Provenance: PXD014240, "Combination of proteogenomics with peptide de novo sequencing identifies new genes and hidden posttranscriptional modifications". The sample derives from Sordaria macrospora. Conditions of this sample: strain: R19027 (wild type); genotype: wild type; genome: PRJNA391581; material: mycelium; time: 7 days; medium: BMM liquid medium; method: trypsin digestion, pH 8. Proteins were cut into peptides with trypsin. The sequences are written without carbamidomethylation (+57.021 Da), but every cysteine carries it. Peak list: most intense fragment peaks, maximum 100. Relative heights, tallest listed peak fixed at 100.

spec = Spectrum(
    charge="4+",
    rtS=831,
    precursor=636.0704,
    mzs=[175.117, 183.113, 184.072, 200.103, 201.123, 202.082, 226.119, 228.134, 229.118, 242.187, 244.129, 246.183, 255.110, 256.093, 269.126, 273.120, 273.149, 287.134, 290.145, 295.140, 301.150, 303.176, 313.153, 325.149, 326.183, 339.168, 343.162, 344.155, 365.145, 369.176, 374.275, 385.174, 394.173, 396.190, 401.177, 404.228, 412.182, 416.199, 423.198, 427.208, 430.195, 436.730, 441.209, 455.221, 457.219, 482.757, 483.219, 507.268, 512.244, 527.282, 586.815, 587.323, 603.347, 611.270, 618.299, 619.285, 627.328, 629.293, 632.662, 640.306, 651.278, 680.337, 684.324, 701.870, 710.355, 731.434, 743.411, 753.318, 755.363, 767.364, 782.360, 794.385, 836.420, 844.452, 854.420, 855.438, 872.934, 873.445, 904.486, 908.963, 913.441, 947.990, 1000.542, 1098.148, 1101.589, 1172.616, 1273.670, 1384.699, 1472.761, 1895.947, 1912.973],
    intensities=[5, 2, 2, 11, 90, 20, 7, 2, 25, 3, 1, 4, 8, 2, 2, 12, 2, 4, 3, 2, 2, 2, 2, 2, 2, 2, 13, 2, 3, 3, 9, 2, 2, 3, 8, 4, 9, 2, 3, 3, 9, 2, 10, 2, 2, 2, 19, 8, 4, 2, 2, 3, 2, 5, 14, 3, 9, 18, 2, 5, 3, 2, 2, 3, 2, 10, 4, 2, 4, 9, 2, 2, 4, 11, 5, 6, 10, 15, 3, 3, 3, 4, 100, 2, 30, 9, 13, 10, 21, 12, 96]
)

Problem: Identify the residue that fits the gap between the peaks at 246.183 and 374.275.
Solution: Observed difference: 128.092. Matching residue: lysine (K). Residue mass: 128.095.

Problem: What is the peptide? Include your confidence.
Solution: DINSAQPAGSQAQTATPGDKNDKVK [99%]

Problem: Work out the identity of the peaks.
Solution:
  184.072 internal NS-H2O
  200.103 internal AQ
  201.123 a2+
  202.082 internal NS
  226.119 internal QP
  228.134 internal IN
  229.118 b2+
  244.129 internal DK
  246.183 y2+
  255.110 internal NSA-H2O
  269.126 internal SAQ-H2O
  273.120 internal NSA
  287.134 internal SAQ
  301.150 internal AQT
  313.153 internal PAGS
  325.149 b3-H2O+
  343.162 b3+
  344.155 internal AGSQ
  374.275 y3+
  401.177 internal NSAQ
  412.182 b4-H2O+
  430.195 b4+
  441.209 internal PAGSQ
  483.219 b5-H2O+
  512.244 internal PGDKN
  586.815 y11++
  603.347 y5+
  611.270 b6-H2O+
  629.293 b6+
  731.434 y6+
  872.934 y17++
  947.990 y19-H2O++
  1000.542 y9+
  1101.589 y10+
  1172.616 y11+
  1273.670 y12+
  1384.699 y13-NH3+
  1472.761 y14+
  1895.947 y19-NH3+
  1912.973 y19+

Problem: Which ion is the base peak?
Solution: The ion y9+ accounts for m/z 1000.542: the last 9 residues (PGDKNDKVK), charge 1+.

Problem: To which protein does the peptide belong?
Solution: Uncharacterized protein (SMACR_07800, A0A8S8ZH30), residues 408 to 432.

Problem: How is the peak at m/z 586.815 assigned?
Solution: The ion y11++ accounts for m/z 586.815: the last 11 residues (ATPGDKNDKVK), charge 2+.